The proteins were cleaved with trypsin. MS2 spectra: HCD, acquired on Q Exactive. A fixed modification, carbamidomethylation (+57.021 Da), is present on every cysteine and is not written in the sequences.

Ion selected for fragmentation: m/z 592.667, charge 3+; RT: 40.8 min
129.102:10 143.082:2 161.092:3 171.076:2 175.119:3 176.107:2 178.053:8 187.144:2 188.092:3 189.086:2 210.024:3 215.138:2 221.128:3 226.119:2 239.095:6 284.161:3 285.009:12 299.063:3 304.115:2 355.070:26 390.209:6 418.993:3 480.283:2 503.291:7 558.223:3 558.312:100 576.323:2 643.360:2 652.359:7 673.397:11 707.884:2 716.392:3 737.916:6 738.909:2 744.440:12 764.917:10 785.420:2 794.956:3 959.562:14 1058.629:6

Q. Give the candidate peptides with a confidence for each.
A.
1. STLTDSLVSKAGIIAGSR 99%

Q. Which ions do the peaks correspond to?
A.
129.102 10 ?
143.082 2 ?
161.092 3 a2
171.076 2 b2-H2O
175.119 3 y1
176.107 2 ?
178.053 8 ?
187.144 2 ?
188.092 3 ?
189.086 2 b2
210.024 3 ?
215.138 2 ?
221.128 3 ?
226.119 2 ?
239.095 6 ?
284.161 3 b3-H2O
285.009 12 ?
299.063 3 ?
304.115 2 int. TDS
355.070 26 ?
390.209 6 y4
418.993 3 ?
480.283 2 y10²⁺
503.291 7 y5
558.223 3 ?
558.312 100 ?
576.323 2 ?
643.360 2 ?
652.359 7 ?
673.397 11 y7
707.884 2 ?
716.392 3 ?
737.916 6 y15²⁺
738.909 2 ?
744.440 12 y8
764.917 10 ?
785.420 2 ?
794.956 3 ?
959.562 14 y10
1058.629 6 y11

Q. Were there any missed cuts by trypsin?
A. Missed cleavage count: 1; located after K10.

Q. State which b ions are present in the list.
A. b2.